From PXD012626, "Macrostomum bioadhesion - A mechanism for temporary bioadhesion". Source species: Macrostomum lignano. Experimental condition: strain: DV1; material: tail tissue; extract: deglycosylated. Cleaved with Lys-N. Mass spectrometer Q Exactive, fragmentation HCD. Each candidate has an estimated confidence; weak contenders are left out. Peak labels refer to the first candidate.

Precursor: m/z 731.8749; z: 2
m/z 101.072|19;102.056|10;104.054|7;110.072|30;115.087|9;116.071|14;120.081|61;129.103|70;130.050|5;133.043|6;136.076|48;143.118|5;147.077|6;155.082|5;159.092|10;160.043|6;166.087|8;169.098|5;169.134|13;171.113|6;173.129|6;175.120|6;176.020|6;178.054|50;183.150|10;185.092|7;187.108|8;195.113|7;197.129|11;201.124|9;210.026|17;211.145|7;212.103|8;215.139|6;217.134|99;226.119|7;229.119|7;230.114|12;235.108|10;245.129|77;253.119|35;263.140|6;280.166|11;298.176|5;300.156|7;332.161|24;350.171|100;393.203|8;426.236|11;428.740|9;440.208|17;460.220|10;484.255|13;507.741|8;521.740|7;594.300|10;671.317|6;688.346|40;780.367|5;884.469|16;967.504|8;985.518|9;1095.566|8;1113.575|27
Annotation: {"253.12": "y2", "350.17": "y3", "688.35": "b7", "393.20": "b8++", "884.47": "b9", "985.52": "b10", "1113.58": "b11", "235.11": "y2-H2O", "332.16": "y3-H2O", "460.22": "y4-H2O", "671.32": "b7-NH3", "967.50": "b10-H2O", "484.26": "b10-H2O++", "1095.57": "b11-H2O", "280.17": "int PVT-H2O", "298.18": "int PVT", "426.24": "int PVTQ", "101.07": "Imm-Q", "104.05": "Imm-M", "120.08": "Imm-F"}
Possible peptides:
* KIGGMSNPVTQPFS (confidence 90%)
Theoretical neutral mass: 1461.7286 Da
Precursor mass error: +4.5 ppm
Intensity explained: 38%
Bond coverage: 6 of 13
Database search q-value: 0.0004
Observed mass: 1461.735 Da
Stretches of unproven order: K1-N7, F13-S14